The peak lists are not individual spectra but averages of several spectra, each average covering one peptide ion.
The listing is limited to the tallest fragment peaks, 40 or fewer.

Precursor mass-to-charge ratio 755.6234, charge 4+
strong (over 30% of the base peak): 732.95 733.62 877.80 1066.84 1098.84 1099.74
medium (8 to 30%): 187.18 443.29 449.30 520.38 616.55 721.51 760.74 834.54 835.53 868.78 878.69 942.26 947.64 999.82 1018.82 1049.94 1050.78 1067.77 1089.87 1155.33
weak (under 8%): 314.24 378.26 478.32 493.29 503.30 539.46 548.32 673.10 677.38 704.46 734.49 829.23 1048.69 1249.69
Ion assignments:
478.32	y4
721.51	y6 +SR
834.54	y7 +I
947.64	y8 +L
1048.69	y9 +T
760.74	y14²⁺
829.23	y15²⁺ +H
877.80	y16²⁺ +P
999.82	y18²⁺ +DE
1049.94	y19²⁺ +T
1098.84	y20²⁺ +P
732.95	y20³⁺
1155.33	y21²⁺ +L
449.30	b4
548.32	b5 +V
704.46	y6-NH3
868.78	y16-H2O²⁺
1089.87	y20-H2O²⁺
520.38	a5
942.26	y17²⁺ or b17-H2O²⁺
835.53	y7 M+1
Top hit: FADDVYLPTDEPHGTIEATLISRPM[+15.9949]SK (prob. 99%)
Chemical formula: C133H207N33O45S
Theoretical neutral mass: 3018.4645 Da
Bond coverage: 14 of 26
Stretches of unproven order: F1-D4, D10-E11, G14-A18, S22-R23, P24-K27

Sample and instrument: Sampled organism(s): Zea mays. Fragmentation type: HCD. Expect fragment mass errors of up to 0.5 m/z.